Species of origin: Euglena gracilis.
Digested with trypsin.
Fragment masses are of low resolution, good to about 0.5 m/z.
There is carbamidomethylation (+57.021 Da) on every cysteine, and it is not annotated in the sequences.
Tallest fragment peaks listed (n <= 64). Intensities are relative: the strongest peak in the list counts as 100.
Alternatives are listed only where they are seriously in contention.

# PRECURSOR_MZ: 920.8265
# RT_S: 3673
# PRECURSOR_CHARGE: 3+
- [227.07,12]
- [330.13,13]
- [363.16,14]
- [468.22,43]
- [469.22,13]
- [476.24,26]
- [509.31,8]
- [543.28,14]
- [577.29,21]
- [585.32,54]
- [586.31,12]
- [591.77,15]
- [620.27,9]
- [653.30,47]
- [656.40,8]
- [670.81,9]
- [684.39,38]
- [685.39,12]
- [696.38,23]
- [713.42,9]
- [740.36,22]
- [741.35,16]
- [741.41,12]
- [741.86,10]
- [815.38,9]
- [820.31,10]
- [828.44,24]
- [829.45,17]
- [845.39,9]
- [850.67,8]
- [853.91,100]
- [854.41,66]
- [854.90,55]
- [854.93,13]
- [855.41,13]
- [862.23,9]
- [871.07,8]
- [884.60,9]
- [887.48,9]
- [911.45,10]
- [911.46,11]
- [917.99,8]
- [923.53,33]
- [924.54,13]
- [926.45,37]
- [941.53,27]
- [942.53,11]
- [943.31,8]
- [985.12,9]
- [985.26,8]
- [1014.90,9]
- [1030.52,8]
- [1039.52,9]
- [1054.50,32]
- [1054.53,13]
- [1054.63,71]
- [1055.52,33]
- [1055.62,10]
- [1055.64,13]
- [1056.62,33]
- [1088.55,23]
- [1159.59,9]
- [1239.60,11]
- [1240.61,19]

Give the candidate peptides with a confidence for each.
LAMLGVVGSLIPELQGQGAWYTLSEK
Confidence: 99%
Other candidates: -

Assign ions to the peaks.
{"363.16": "y3", "468.22": "b5-H2O", "469.22": "b5-H2O isotope", "476.24": "y4", "577.29": "y5", "585.32": "b6", "586.31": "b6 isotope", "591.77": "y10++", "620.27": "y11++", "656.40": "a7", "684.39": "b7", "685.39": "b7 isotope", "713.42": "a8", "740.36": "y6", "828.44": "b9", "853.91": "y15++ or b17++", "917.99": "b19++", "923.53": "b10-H2O", "924.54": "b10-H2O isotope", "926.45": "y7", "941.53": "b10", "942.53": "b10 isotope", "1039.52": "y19++", "1054.50": "y9", "1054.63": "b11", "1055.52": "b11 isotope", "1088.55": "y20++", "1239.60": "y11"}

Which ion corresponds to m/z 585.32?
Ion: b6. m/z: 585.32. Corresponds to the first 6 residues (LAMLGV), charge 1+.

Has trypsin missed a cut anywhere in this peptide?
Zero.

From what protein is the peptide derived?
Chloroplast light-harvesting complex I protein (Lhca10, A8HPE4), residues 118 to 143 (shared; other genes: 1).